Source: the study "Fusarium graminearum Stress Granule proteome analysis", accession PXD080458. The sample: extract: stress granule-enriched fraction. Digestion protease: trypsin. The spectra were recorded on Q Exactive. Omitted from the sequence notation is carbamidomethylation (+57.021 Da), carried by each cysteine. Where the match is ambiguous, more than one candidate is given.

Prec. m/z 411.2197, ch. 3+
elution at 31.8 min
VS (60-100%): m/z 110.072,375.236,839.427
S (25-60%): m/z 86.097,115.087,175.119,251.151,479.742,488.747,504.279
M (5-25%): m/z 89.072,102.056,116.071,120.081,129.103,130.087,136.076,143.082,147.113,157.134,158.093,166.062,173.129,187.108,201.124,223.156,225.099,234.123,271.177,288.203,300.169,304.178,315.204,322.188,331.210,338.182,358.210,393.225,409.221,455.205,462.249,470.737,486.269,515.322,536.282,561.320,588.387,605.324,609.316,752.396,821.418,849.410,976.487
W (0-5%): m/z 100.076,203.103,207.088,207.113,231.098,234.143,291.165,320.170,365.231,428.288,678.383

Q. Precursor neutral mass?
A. 1230.637 Da. Working: subtract the proton mass 1.00728 from the m/z, then multiply by 3.

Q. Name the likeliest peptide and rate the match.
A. AAIHSFTESLR
Conf.: 99%
Other possibilities: n/a

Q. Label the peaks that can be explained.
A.
86.10: immonium L/I
102.06: immonium E
110.07: immonium H
115.09: a2
120.08: immonium F
143.08: b2
158.09: y1-NH3
173.13: SL-CO internal
175.12: y1
201.12: SL internal
203.10: TE-CO internal
207.09: HS-H2O internal
223.16: IH-CO internal
225.10: HS internal
231.10: TE internal
251.15: IH internal
271.18: y2-NH3
288.20: y2
320.17: IHS-H2O internal
322.19: AIH internal
338.18: IHS internal
358.21: y3-NH3
365.23: a4
375.24: y3
393.23: b4
409.22: AIHS internal
462.25: b5-H2O
479.74: y8-H2O²⁺
486.27: y4-H2O
488.75: y8²⁺
504.28: y4
536.28: y9-H2O²⁺
605.32: y5
609.32: b6-H2O
752.40: y6
821.42: y7-H2O
839.43: y7
976.49: y8

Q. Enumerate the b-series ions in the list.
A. b2 and b4.